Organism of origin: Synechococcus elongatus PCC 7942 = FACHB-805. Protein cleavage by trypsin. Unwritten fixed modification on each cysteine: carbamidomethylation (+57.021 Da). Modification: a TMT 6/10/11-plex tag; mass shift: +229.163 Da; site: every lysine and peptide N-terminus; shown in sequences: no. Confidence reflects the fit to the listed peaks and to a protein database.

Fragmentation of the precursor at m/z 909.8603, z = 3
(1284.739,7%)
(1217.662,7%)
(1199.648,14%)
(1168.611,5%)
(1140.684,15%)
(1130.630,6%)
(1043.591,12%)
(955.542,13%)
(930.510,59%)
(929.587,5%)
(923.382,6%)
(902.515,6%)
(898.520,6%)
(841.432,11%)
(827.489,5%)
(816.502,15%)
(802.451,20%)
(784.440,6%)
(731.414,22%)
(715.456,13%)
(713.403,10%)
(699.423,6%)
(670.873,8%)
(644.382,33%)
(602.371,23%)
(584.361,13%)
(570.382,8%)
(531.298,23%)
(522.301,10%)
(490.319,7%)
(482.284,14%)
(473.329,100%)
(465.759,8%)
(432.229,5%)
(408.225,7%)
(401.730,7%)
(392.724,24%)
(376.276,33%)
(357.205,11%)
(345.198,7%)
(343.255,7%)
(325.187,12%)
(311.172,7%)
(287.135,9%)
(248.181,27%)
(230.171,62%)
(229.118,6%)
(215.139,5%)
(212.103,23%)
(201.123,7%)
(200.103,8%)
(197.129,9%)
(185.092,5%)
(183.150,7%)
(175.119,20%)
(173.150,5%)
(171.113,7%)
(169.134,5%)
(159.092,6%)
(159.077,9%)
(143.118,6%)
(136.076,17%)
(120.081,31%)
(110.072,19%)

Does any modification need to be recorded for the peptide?
No, there is none to report.

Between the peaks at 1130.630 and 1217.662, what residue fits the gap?
The gap equals 87.032 and corresponds to serine (S), which has a residue mass of 87.032.

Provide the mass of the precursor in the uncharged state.
Using (m/z − 1.00728) × 3, the mass is 2726.559 Da.

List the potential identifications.
  DSVISAQISSLLGSPNLTIEPK, probability 99%

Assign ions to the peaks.
y2 473.33
tag ion 230.17
b7 930.51
y1 376.28
b4 644.38
internal-PN 212.10
y3 602.37
b3 531.30
b5 731.41
b6 802.45
y5 816.50
y8 1140.68
b10-H2O 1199.65
y3-H2O 584.36
y4 715.46
b8 1043.59
internal-PNL 325.19
b5-H2O 713.40
internal-SAQ 287.14
internal-SA 159.08
internal-LT-H2O 197.13
internal-AQ 200.10
internal-IS 201.12
internal-LG 171.11
y10 1284.74
b10 1217.66
b1 345.20
b6-H2O 784.44
a7 902.52
internal-LG-CO 143.12
b9 1130.63
y6 929.59
internal-LT 215.14
b2 432.23
internal-SP 185.09